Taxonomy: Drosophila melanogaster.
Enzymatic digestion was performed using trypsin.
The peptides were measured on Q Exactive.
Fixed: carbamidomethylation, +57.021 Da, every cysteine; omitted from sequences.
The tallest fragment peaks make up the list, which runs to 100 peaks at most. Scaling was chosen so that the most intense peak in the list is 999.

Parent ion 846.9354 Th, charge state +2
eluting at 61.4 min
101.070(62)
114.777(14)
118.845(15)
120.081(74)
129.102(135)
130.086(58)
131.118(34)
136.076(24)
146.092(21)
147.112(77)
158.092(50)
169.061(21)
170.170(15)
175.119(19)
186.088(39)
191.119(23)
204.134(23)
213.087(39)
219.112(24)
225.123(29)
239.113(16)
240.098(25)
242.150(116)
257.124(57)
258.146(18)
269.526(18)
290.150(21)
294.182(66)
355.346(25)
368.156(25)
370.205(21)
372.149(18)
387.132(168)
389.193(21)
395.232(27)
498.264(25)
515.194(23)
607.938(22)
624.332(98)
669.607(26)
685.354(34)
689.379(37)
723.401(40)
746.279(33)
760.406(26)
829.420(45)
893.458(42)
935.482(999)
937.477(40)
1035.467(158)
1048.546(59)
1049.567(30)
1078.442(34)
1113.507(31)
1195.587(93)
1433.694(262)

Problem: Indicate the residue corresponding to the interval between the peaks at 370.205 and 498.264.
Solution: Gap: 128.059 | Match: glutamine (Q) | Residue mass: 128.059

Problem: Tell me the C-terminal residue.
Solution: K = lysine.

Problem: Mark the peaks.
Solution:
147.11 → y1 +K
294.18 → y2 +F
395.23 → y3 +T
624.33 → y5 +TQ
723.40 → y6 +V
935.48 → y8 +PD
1195.59 → y10 +M[Oxidation]I
242.15 → b2 +LQ
370.21 → b3 +Q
498.26 → b4 +Q
129.10 → y1-H2O
130.09 → y1-NH3
1433.69 → y12-H2O
225.12 → b2-NH3
213.09 → internal-PD
257.12 → internal-QQ
101.07 → imm. Q
120.08 → imm. F

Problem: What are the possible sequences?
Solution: LQQQM[Oxidation]IPDVTQTFK
Certainty: 0.99

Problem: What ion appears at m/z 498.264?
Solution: m/z 498.264: b4, the first 4 residues (LQQQ), charge 1+.

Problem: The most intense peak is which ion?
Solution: It is y8 at m/z 935.482: the last 8 residues (PDVTQTFK), charge 1+.

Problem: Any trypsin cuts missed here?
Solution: No site was missed.

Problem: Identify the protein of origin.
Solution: ABC transporter domain-containing protein (Dmel\CG1801, Q9VRG5), residues 815 to 828 (not unique: other genes encoding it, 1).